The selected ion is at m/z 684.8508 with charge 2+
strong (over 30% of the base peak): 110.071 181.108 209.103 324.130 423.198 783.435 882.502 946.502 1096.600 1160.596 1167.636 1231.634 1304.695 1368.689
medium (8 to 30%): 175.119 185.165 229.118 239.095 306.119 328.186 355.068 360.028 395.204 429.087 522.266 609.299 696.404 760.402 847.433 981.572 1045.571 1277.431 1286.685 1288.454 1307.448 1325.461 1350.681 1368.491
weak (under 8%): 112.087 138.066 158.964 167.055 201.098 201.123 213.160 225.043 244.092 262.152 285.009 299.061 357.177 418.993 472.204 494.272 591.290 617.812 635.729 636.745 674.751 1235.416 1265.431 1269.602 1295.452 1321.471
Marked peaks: 209.103 b2, 110.071 imm H, 1096.600 y10-CH4SO, 1368.689 parent, 1160.596 y10, 1167.636 y11-CH4SO, 423.198 b4, 324.130 b3, 181.108 a2, 882.502 y8-CH4SO, 783.435 y7-CH4SO, 946.502 y8, 1231.634 y11, 847.433 y7, 981.572 y9-CH4SO, 522.266 b5, 175.119 y1, 306.119 b3-H2O, 696.404 y6-CH4SO, 1045.571 y9, 760.402 y6, 395.204 a4, 609.299 b6, 229.118 int. VE, 185.165 int. LV-CO, 213.160 int. LV, 494.272 a5, 591.290 b6-H2O, 201.123 int. VE-CO, 112.087 imm R-NH3
Leading candidate: HADVVSPM[+15.9949]LVER
Confidence: secure, 99%
Close rivals: none in contention
Monoisotopic mass: 1367.6867 Da; Precursor mass error: +0.2 ppm; Bond coverage: 7 of 11; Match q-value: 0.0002; Protein: Phosphate/phosphite/phosphonate ABC transporter, periplasmic binding protein (NCAV_0018, A0A2K5ANJ4); Residues: 106-117; Precursor neutral mass: 1367.687 Da

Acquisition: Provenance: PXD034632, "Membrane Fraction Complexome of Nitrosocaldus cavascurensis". Organism(s): Candidatus Nitrosocaldus cavascurensis. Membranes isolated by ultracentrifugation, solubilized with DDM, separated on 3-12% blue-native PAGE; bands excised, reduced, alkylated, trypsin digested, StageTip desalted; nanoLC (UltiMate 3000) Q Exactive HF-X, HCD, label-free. The sample: material: cell membrane fraction; medium: freshwater medium with 1 mM ammonium chloride and 1 mM pyruvate; setting: bioreactor batch culture at 68 °C, pH 7.0; extract: n-dodecyl-beta-D-maltoside solubilized membrane proteins, blue-native PAGE gel bands. The digestion used trypsin. Fragment peaks have been charge-reduced to 1+ wherever their charge could be determined.